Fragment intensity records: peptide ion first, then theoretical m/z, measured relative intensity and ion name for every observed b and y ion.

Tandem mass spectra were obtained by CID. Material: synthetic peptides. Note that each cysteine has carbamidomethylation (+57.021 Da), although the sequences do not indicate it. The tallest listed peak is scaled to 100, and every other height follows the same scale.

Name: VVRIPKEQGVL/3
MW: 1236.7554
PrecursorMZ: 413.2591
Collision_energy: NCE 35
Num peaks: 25
132.102 8 y1
178.126 1 b3²⁺
199.144 3 b2
231.170 1 y2
234.668 1 b4²⁺
283.195 1 b5²⁺
288.192 1 y3
347.242 1 b6²⁺
355.245 4 b3
385.724 1 y7²⁺
468.329 8 b4
475.793 2 b8²⁺
504.303 27 b9²⁺
520.317 7 y9²⁺
545.293 8 y5
553.838 100 b10²⁺
565.382 1 b5
569.851 3 y10²⁺
673.388 1 y6
693.477 1 b6
770.441 1 y7
822.520 1 b7
883.525 1 y8
950.578 1 b8
1007.600 1 b9

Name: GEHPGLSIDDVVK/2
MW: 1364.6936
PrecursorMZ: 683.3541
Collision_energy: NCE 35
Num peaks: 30
246.181 3 y2
296.148 1 b6²⁺
324.130 18 b3
344.697 1 y6²⁺
345.250 4 y3
388.213 1 y7²⁺
396.206 2 b8²⁺
421.183 1 b4
444.755 1 y8²⁺
460.277 11 y4
473.266 1 y9²⁺
478.204 2 b5
511.233 2 b10²⁺
521.793 12 y10²⁺
575.304 4 y5
590.322 37 y11²⁺
591.289 8 b6
610.301 2 b12²⁺
678.321 1 b7
688.388 2 y6
775.420 10 y7
791.405 4 b8
888.504 4 y8
906.432 13 b9
945.525 12 y9
1021.458 9 b10
1042.578 100 y10
1120.527 8 b11
1179.637 1 y11
1219.595 14 b12

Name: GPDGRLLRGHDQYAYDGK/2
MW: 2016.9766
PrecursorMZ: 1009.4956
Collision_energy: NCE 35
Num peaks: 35
319.161 1 y3
482.225 1 y4
483.231 1 b5
530.294 1 b10²⁺
548.738 1 y9²⁺
553.262 1 y5
587.807 6 b11²⁺
596.315 1 b6
651.837 1 b12²⁺
655.300 1 y11²⁺
709.399 1 b7
716.325 2 y6
733.368 1 b13²⁺
768.384 1 y13²⁺
768.887 1 b14²⁺
844.384 10 y7
846.434 1 y14²⁺
850.419 3 b15²⁺
874.945 34 y15²⁺
907.932 100 b16²⁺
922.522 1 b9
932.458 6 y16²⁺
936.443 12 b17²⁺
959.411 2 y8
980.985 1 y17²⁺
1059.581 1 b10
1096.469 1 y9
1153.491 2 y10
1174.608 11 b11
1302.666 1 b12
1309.592 1 y11
1422.676 1 y12
1465.729 1 b13
1535.760 1 y13
1536.767 1 b14

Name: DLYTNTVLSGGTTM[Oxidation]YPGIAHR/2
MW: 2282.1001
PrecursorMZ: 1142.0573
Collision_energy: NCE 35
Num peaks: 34
383.215 13 y3
392.182 1 b3
496.299 2 y4
553.320 4 y5
607.272 2 b5
650.373 88 y6
682.325 2 y13²⁺
708.320 8 b6
788.401 2 y15²⁺
807.388 16 b7
813.437 49 y7
838.925 8 y16²⁺
920.472 12 b8
946.470 21 y18²⁺
960.472 7 y8
1007.504 5 b9
1028.002 14 y19²⁺
1061.520 18 y9
1064.526 1 b10
1084.544 38 y20²⁺
1121.547 3 b11
1162.567 8 y10
1219.589 23 y11
1222.595 4 b12
1276.610 86 y12
1323.643 1 b13
1363.642 84 y13
1470.678 3 b14
1476.726 100 y14
1575.795 8 y15
1633.741 9 b15
1676.842 5 y16
1787.816 1 b17
1900.900 11 b18

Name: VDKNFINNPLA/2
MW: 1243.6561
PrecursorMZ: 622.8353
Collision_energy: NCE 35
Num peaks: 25
203.139 2 y2
215.103 2 b2
300.192 52 y3
343.198 4 b3
359.200 1 b6²⁺
414.235 38 y4
416.222 1 b7²⁺
457.241 16 b4
473.243 4 b8²⁺
515.788 7 y9²⁺
521.769 28 b9²⁺
528.278 64 y5
573.301 3 y10²⁺
578.311 93 b10²⁺
604.309 41 b5
641.362 35 y6
717.393 100 b6
788.430 14 y7
831.436 52 b7
902.473 10 y8
945.479 52 b8
1030.568 9 y9
1042.532 9 b9
1145.595 2 y10
1155.616 1 b10

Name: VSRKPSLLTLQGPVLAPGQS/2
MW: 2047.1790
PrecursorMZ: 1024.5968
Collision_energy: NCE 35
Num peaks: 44
291.130 1 y3
343.209 2 b3
388.183 40 y4
459.220 16 y5
471.304 7 b4
548.348 1 b10²⁺
568.357 1 b5
572.304 3 y6
612.377 1 b11²⁺
640.888 1 b12²⁺
655.389 1 b6
671.372 1 y7
689.414 1 b13²⁺
738.948 3 b14²⁺
768.425 13 y8
768.473 13 b7
795.490 9 b15²⁺
825.446 10 y9
831.009 40 b16²⁺
853.496 4 y17²⁺
879.535 7 b17²⁺
881.557 25 b8
908.046 6 b18²⁺
931.547 4 y18²⁺
953.505 9 y10
972.075 54 b19²⁺
975.063 3 y19²⁺
982.604 9 b9
1066.589 4 y11
1095.688 25 b10
1167.637 4 y12
1223.747 43 b11
1280.721 17 y13
1280.769 17 b12
1377.821 2 b13
1393.805 1 y14
1476.890 21 b14
1480.837 1 y15
1577.890 6 y16
1589.974 37 b15
1661.011 100 b16
1705.985 2 y17
1758.064 1 b17
1815.085 1 b18